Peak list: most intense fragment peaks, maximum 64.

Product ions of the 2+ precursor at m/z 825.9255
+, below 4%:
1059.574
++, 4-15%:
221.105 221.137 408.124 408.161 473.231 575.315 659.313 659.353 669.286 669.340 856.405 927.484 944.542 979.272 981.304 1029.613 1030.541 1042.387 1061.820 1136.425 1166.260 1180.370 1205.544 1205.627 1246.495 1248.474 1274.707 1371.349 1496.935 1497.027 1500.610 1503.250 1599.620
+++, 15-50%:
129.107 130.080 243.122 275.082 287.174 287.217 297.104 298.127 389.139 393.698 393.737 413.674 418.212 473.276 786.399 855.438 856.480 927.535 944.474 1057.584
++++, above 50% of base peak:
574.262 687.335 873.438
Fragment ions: 574.262 (b5); 687.335 (b6 +I); 786.399 (b7 +V); 873.438 (b8 +S); 944.474 (b9 +A); 1057.584 (b10 +I); 1059.574 (y10-H2O); 669.340 (b6-H2O); 855.438 (b8-H2O)
Ranked matches:
1. (+144.10)-AADGDIVSAIMELTT (90%)
Modifications: an iTRAQ 4-plex tag on the N-terminus; Elemental formula: C67[13C]3H119N16[15N]O26S; Theoretical neutral mass: 1649.8304 Da; Share of listed intensity explained: 39%; Neutral mass: 1649.836 Da

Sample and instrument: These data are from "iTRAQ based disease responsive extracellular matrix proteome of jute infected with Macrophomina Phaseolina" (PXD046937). Organism: Corchorus olitorius. The sample: run type: fraction series; material: seedling extracellular matrix; extract: CaCl2-extracted cell wall proteins; itraq mix: uninfected control (114), Macrophomina phaseolina infected 24 h (115), 48 h (116), 96 h (117); fraction: SCX fraction 1. Digestion was done with trypsin. Data were collected on TripleTOF 6600.